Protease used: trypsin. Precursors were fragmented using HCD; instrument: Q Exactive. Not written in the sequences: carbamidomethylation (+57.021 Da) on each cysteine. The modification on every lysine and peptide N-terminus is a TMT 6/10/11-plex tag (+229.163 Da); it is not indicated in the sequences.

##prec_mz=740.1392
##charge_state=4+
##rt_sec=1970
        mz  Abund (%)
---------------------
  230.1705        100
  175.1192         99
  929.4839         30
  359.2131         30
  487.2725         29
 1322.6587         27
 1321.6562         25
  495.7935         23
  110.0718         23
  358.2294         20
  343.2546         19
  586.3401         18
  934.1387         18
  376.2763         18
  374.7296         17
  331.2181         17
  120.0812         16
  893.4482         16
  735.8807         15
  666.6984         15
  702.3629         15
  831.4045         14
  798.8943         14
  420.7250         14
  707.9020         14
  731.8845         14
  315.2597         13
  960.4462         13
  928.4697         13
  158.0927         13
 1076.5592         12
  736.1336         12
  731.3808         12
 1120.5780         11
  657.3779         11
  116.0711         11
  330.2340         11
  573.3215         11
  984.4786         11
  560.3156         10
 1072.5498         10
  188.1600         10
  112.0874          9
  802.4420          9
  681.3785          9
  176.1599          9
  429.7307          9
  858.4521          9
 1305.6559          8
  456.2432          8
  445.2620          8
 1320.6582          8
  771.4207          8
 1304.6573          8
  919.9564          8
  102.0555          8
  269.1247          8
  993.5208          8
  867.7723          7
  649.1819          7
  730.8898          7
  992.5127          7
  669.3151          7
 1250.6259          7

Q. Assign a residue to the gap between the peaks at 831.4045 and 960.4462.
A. Peak-to-peak difference 129.0417; matches glutamate (E), residue mass 129.0426.

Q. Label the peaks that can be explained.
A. 175.1192 y1; 374.7296 y4++; 495.7935 y6++; 560.3156 y7++; 681.3785 y9++; 802.4420 y11++; 666.6984 y14+++; 358.2294 b1; 445.2620 b2; 573.3215 b3; 702.3629 b4; 831.4045 b5; 960.4462 b6; 798.8943 b11++; 919.9564 b13++; 984.4786 b14++; 928.4697 b19+++; 158.0927 y1-NH3; 669.3151 b9-NH3++; 330.2340 a1; 735.8807 precursor-NH3++++; 102.0555 imm E; 110.0718 imm H; 112.0874 imm R-NH3; 230.1705 tag ion; 736.1336 precursor-NH3++++ isotope

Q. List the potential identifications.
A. QSQEEETHRLEIEELEKSER
Confidence: almost certain
Another precursor seems to contribute: EQVANSAFVER (2+, m/z 739.90): 487.2725 b2; 586.3401 b3; 657.3779 b4; 771.4207 b5; 858.4521 b6; 893.4482 y8; 929.4839 b7; 992.5127 y9; 1076.5592 b8; 1120.5780 y10